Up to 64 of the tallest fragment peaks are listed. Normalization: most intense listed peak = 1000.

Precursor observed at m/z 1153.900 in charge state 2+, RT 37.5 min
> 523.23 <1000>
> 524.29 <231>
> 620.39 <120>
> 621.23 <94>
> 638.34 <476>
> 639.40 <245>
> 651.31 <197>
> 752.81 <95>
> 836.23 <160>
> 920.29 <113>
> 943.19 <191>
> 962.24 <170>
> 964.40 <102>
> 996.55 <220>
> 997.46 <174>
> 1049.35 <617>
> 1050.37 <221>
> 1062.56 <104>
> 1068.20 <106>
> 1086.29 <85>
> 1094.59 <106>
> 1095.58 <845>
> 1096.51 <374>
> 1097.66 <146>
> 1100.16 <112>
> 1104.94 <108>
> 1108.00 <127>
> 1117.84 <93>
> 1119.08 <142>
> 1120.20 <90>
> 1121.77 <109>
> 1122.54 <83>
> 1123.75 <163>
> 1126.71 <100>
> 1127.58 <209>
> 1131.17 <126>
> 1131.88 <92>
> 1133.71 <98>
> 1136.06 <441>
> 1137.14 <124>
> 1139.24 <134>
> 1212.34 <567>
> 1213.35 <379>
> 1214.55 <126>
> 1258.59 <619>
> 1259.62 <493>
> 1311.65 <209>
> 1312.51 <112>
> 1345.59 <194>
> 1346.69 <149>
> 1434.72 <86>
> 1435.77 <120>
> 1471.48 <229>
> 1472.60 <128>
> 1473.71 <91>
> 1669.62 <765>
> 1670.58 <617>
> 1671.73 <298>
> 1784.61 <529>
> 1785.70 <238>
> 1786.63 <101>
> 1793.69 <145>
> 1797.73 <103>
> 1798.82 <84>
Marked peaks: y4 (523.23); y4 iso1 (524.29); b5-H2O (620.39); b5 (638.34); b5 iso1 (639.40); y5 (651.31); y7 (962.24); b8 (996.55); b8 iso1 (997.46); y8 (1049.35); y8 iso1 (1050.37); b9 (1095.58); b9 iso1 (1096.51); y9 (1212.34); y9 iso1 (1213.35); b10 (1258.59); b10 iso1 (1259.62); b11 (1345.59); b11 iso1 (1346.69); y11 (1471.48); y11 iso1 (1472.60); y13 (1669.62); y13 iso1 (1670.58); b14 (1784.61); b14 iso1 (1785.70); y14 (1797.73); y14 iso1 (1798.82)
Proposed peptides: {"TTC(cam)FQPTC(cam)VYSC(triox)C(cam)QPSC(cam)C(cam)": 0.90}
Mods: carbamidomethylation on C3, carbamidomethylation on C8, trioxidation on C12, carbamidomethylation on C13, carbamidomethylation on C17 and carbamidomethylation on C18; Chemical formula: C89H135N25O35S6; Calculated mass: 2305.7877 Da; Stretches of unproven order: T1-F4, P6-T7, C12-C13, P15-C18

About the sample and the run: Taxon: Homo sapiens. Conditions of this sample: strain: HEK293T; material: nuclear extract; extract: Strep-Tactin pull-down. For digestion, trypsin was used. MS2 spectra: CID, acquired on Orbitrap Fusion Lumos. Low-resolution MS/MS; allow 0.5 m/z on fragment masses.